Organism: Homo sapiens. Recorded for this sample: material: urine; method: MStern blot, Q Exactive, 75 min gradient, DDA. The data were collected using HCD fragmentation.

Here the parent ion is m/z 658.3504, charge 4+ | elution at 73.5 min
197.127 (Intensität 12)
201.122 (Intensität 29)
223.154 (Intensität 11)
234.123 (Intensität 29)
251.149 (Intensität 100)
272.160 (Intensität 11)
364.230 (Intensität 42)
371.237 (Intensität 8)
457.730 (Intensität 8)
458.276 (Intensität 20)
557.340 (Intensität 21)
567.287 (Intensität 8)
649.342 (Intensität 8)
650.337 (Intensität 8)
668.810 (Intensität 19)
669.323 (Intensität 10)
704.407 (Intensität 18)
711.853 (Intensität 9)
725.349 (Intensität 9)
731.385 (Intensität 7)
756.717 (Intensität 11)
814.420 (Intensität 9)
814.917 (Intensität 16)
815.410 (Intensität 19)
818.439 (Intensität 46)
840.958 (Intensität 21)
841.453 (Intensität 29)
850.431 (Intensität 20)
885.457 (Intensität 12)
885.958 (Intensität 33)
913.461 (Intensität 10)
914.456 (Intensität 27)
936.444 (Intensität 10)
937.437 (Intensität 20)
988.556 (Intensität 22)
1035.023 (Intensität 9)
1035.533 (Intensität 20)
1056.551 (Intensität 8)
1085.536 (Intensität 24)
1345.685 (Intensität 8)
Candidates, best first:
1) LHLPTSWDWRNVHGINFVSPVR: 99%
Modifications: none
Molecular formula: C122H180N36O30
Precursor error: +2.2 ppm
Matched intensity: 57%
Bond coverage: 12 of 21
Protein match: Dipeptidyl peptidase 1 (CTSC, P53634)
Precursor neutral mass: 2629.372 Da
Stretches of unproven order: L1-H2, S6-D8, W9-H13, P20-R22
Marked peaks:
197.127 internal PV
223.154 a2
251.149 b2
364.230 b3
371.237 y3
458.276 y4
557.340 y5
567.287 b14 3+
704.407 y6
818.439 y7
840.958 y14 2+
841.453 y14 2+ isotope
850.431 b14 2+
988.556 y9
1035.023 y17 2+
1035.533 y17 2+ isotope
1085.536 y18 2+